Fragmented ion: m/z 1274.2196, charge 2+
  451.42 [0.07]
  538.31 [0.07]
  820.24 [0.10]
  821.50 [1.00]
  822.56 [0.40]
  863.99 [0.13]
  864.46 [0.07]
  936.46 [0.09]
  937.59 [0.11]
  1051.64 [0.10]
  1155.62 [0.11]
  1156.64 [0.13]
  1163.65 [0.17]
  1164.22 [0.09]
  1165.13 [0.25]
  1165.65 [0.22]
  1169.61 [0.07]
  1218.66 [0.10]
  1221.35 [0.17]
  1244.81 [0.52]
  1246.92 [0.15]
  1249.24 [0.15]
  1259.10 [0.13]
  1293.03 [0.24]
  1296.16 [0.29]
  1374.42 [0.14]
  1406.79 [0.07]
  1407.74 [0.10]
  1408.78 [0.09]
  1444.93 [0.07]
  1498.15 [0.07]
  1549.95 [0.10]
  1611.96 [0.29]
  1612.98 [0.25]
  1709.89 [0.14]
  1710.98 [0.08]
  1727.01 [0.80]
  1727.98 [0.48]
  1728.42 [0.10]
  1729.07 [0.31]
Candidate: (itraq8)-NGFIQSLK(itraq8)DDPSVSK(itraq8)
Certainty: high
Precursor error: -8.9 ppm; Share of listed intensity explained: 50%; Cleavages seen: 6 of 14; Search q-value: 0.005; Taxon: Staphylococcus aureus; Order not fixed by the main ion series: N1-Q5, S6-K8, P11-V13
Explained peaks: y1+ = 451.42; y2+ = 538.31; y5+ = 821.50; y5+ iso1 = 822.56; b10++ = 863.99; b5+ = 864.46; y6+ = 936.46; y7+ = 1051.64; b9+ = 1611.96; b9+ iso1 = 1612.98; b10-NH3+ = 1709.89; b10-NH3+ iso1 = 1710.98; b10+ = 1727.01; b10+ iso1 = 1727.98

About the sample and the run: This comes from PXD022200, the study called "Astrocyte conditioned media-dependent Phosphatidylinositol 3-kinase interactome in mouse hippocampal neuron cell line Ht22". Species of origin: Mus musculus. Sample conditions: strain: Ht22; material: cells; extract: PI3K p85 immunoprecipitate; mixed channels: astrocyte conditioned media x3, cell-free media x3, blocking-peptide negative control. The peptides result from digestion with trypsin. Measured on Orbitrap Fusion (CID). MS2 resolution: low (0.5 m/z tolerance).